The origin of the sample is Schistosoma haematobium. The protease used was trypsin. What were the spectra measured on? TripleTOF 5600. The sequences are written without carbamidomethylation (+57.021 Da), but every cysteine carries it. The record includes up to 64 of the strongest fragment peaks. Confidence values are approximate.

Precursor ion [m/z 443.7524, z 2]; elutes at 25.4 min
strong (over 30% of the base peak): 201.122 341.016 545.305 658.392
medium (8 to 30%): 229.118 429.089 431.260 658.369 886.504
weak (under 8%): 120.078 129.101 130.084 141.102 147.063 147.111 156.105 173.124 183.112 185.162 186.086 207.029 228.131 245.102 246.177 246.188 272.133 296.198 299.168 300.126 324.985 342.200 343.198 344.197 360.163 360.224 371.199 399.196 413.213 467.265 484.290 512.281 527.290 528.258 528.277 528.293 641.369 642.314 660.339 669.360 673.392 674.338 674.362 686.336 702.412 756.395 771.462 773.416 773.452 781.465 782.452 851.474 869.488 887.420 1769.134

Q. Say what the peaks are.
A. 147.111 is y1; 246.177 is y2; 360.224 is y3; 431.260 is y4; 545.305 is y5; 658.392 is y6; 771.462 is y7; 229.118 is b2; 342.200 is b3; 527.290 is b5; 129.101 is y1-18; 130.084 is y1-17; 343.198 is y3-17; 528.277 is y5-17; 641.369 is y6-17; 201.122 is a2; 186.086 is int(NA); 299.168 is int(LNA); 399.196 is int(NANV); 413.213 is int(LNAN)

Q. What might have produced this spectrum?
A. DLLNANVK
How sure: secure

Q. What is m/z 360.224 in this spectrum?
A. The peak at m/z 360.224 comes from y3, that is, the last 3 residues (NVK), charge 1+.

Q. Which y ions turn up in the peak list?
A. y1, y2, y3, y4, y5, y6 and y7.